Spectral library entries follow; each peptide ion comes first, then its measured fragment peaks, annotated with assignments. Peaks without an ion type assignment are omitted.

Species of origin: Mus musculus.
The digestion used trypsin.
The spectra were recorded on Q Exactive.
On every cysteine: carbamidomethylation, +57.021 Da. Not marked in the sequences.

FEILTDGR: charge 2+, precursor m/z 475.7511
158.092 / 7 [y1-NH3], 175.119 / 9 [y1], 215.114 / 6 [y2-NH3], 232.140 / 84 [y2], 249.123 / 76 [a2], 277.117 / 64 [b2],
448.214 / 42 [y4], 561.298 / 58 [y5], 674.382 / 100 [y6], 803.425 / 28 [y7]
Probability: 0.99